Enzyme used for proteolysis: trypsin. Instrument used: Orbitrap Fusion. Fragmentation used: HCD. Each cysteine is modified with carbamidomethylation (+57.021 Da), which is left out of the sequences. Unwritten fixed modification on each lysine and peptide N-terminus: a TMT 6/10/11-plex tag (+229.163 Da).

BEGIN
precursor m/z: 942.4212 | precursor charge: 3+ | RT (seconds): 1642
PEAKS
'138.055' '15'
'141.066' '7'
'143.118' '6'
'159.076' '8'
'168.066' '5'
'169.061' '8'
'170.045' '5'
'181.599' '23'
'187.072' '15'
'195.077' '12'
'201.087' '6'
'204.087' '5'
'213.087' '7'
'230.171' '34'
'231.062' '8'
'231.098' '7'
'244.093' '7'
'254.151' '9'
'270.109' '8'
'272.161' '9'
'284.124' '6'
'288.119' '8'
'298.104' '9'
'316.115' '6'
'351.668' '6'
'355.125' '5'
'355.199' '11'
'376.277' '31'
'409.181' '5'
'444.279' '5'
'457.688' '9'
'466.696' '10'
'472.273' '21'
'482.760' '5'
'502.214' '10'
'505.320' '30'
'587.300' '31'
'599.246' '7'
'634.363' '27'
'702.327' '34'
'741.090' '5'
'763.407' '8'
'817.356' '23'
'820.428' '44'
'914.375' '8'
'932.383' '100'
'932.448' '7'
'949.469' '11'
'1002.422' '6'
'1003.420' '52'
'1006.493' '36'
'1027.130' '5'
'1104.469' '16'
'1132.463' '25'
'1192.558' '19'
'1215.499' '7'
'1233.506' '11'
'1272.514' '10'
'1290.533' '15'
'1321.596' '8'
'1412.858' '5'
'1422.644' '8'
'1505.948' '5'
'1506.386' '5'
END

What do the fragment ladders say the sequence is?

Precursor (3+) at m/z 942.4212: neutral mass 2824.242 Da.

y series read C-terminus first; origin at water plus a proton (19.018):
y1 376.277: +357.259 = K(+229.16)
y2 505.320: +129.043 = E
y3 634.363: +129.043 = E
y4 763.407: +129.044 = E
y5 820.428: +57.021 = G
y6 949.469: +129.041 = E
y7 1006.493: +57.024 = G
y 1192.558: +186.065 = a gap (could be W, or A + D, or E + G, in either order)
y 1321.596: +129.038 = E
y 1422.644: +101.048 = T
From the final y ion to the full peptide (MH+): 1402.61 = a gap (residues unknown)

b series, read from the N-terminus, starting from a proton (1.007):
b 472.273: +471.266 = a gap (could be N + Q, after taking off the terminal +229.16, in either order)
b 587.300: +115.027 = D
b 702.327: +115.027 = D
b 817.356: +115.029 = D
b 932.383: +115.027 = D
b 1003.420: +71.037 = A
b 1132.463: +129.043 = E
b 1233.506: +101.043 = T
b 1290.533: +57.027 = G

Joining the ladders at b 1290.533 and y 1422.644: 113.08 = L/I

These steps get as far as {471.266}DDDDAETGLTE{186.065}GEGEEEK, leaving the gaps open. Mass does not tell L from I, so L stands for either.

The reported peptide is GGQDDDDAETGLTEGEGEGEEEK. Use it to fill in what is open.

The gap of 471.266 is [TMT6plex]-GGQ, calculated 471.264.
The gap of 186.065 is GE, calculated 186.064.
The whole peptide comes to 2824.241 Da, against 2824.242 measured.

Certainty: confident
Identified fragments:
932.383: b7
1003.420: b8
820.428: y5
1006.493: y7
230.171: whole tag
702.327: b5
587.300: b4
376.277: y1
505.320: y2
634.363: y3
1132.463: b9
817.356: b6
472.273: b3
1192.558: y9
1104.469: a9
1290.533: b11
187.072: DA internal
949.469: y6
1233.506: b10
1272.514: b11-H2O
298.104: DAE-H2O internal
254.151: TGL-H2O internal
272.161: TGL internal
231.062: DD internal
270.109: ETG-H2O internal
1422.644: y11
1321.596: y10
159.076: TG internal
288.119: ETG internal
914.375: b7-H2O
763.407: y4
213.087: ET-H2O internal
231.098: ET internal
1215.499: b10-H2O
141.066: TG-H2O internal
244.093: QD internal
932.448: y6-NH3
201.087: AE internal
316.115: DAE internal
444.279: a3